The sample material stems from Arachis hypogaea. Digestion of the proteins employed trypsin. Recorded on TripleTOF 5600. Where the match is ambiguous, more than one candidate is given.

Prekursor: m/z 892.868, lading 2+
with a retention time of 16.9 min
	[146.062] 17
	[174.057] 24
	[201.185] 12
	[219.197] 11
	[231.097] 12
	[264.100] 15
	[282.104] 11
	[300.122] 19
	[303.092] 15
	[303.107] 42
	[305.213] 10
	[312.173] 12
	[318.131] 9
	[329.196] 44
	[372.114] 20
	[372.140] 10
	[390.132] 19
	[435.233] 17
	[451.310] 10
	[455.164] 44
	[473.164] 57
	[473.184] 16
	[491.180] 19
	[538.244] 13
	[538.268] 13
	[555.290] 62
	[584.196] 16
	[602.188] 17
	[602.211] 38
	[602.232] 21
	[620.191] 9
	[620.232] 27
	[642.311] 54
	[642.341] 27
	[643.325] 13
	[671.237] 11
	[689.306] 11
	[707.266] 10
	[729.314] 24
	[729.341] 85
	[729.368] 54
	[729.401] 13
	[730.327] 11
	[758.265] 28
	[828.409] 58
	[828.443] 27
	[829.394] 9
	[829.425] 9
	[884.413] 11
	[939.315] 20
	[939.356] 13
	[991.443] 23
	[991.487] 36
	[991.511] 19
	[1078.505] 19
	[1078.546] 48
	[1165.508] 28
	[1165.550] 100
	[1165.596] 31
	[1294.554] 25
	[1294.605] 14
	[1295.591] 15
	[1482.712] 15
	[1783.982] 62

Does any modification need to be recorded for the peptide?
The answer is yes: acetylation on the N-terminus.

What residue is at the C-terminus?
R (arginine).

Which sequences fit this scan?
(+42.01)-MESTESSYVSSPEGPR
Est. probability: 99%

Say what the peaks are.
146.062 (a1), 174.057 (b1), 231.097 (TE internal), 300.122 (EST-H2O internal), 303.107 (b2), 312.173 (y3-NH3), 318.131 (EST internal), 329.196 (y3), 372.114 (b3-H2O), 390.132 (b3), 473.164 (b4-H2O), 491.180 (b4), 538.268 (y5-NH3), 555.290 (y5), 602.211 (b5-H2O), 620.232 (b5), 642.311 (y6), 643.325 (y6 iso1), 689.306 (y13-H2O++), 707.266 (b6), 729.341 (y7), 828.409 (y8), 829.425 (y8 iso1), 939.356 (b8-H2O), 991.487 (y9), 1078.505 (y10), 1165.550 (y11), 1294.605 (y12), 1295.591 (y12 iso1), 1482.712 (y14)

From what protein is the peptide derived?
K Homology domain-containing protein (Ahy_A09g042730, A0A444XRP0), residues 1 to 16.

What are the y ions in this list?
y3, y5, y6, y7, y8, y9, y10, y11, y12 and y14.

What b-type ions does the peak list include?
b1, b2, b3, b4, b5 and b6.